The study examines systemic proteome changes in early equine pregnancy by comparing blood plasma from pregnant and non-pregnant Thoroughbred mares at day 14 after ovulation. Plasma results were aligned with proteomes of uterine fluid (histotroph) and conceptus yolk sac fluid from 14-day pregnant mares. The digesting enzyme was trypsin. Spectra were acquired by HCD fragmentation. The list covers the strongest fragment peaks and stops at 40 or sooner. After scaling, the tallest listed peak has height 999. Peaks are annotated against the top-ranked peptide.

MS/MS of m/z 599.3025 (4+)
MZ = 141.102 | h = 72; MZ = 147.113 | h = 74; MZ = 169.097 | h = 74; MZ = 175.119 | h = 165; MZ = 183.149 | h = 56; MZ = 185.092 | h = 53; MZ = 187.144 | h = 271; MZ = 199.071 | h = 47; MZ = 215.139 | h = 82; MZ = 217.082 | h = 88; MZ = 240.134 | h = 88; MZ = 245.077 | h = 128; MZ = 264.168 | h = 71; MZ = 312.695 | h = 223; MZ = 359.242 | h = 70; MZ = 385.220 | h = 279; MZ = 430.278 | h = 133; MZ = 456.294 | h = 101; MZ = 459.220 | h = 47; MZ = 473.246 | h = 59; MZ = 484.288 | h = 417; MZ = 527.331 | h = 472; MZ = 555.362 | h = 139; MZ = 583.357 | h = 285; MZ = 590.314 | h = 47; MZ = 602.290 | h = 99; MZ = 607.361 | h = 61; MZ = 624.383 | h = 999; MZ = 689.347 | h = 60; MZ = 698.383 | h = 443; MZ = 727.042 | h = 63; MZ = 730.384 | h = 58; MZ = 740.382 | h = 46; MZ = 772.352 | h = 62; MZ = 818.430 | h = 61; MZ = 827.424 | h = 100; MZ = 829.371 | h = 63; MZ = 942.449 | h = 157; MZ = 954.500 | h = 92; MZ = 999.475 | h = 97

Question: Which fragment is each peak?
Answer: y1 at 175.119 | y3 at 359.242 | y4 at 430.278 | y5 at 527.331 | y5 2+ at 264.168 | y6 at 624.383 | y6 2+ at 312.695 | y9 at 954.500 | b3 at 385.220 | b4 at 484.288 | b5 at 583.357 | b6 at 698.383 | b7 at 827.424 | b8 at 942.449 | b9 at 999.475 | y6-NH3 at 607.361 | a4 at 456.294 | a5 at 555.362 | int PA-CO at 141.102 | int PA at 169.097 | int PS at 185.092 | int SE-H2O at 199.071 | int SE at 217.082 | int DE at 245.077 | int KSQD at 459.220

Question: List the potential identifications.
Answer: RVEVVDEDGPSEKSQDPPALAR, 99%

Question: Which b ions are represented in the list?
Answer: b3, b4, b5, b6, b7, b8 and b9.

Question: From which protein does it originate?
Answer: Zinc finger protein 185 with LIM domain (ZNF185, F6S193), residues 210 to 231.

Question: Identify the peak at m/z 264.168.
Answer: The annotation at m/z 264.168 is y5 2+, which stands for the last 5 residues (PALAR), charge 2+.